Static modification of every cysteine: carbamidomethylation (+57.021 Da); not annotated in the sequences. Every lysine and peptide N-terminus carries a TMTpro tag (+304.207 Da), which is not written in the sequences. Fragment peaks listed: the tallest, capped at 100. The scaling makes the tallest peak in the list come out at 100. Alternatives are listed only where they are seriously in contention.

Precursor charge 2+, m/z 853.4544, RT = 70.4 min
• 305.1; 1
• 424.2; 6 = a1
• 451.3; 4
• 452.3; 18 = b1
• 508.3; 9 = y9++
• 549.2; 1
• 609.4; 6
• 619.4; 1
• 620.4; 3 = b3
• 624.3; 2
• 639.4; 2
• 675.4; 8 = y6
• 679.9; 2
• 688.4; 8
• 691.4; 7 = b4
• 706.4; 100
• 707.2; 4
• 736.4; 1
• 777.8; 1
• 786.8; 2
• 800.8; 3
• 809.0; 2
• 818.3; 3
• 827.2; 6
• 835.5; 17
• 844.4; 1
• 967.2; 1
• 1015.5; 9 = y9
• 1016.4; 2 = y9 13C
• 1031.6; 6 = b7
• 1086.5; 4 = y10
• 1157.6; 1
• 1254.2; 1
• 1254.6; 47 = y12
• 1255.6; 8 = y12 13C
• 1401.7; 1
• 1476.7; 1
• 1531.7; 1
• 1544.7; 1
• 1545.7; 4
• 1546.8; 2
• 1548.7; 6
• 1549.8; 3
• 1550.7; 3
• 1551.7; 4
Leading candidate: FPAAPQDCLAGVR
Confidence in the match: almost certain, 99%
Other contenders: none found
Elemental formula: C69[13C]7H121N19[15N]2O21S; Calculated monoisotopic mass: 1704.8942 Da; Error: +0.0 ppm; Matched intensity: 39%; Bond coverage: 4 of 12; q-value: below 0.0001; Protein: Esterase/lipase/thioesterase (KY5_6711c, A0A291QJ27); Protein positions: 123-135; Order not fixed by the main ion series: P2-A3, P5-D7, C8-R13

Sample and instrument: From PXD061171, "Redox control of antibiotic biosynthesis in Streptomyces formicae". Sample: Streptomyces formicae. Sample details: material: whole-cell biomass; medium: SFM agar; time: 5 days growth. Digestion enzyme: trypsin. Instrument = Orbitrap Eclipse; fragmentation = CID. Fragment m/z values are accurate only to about 0.5.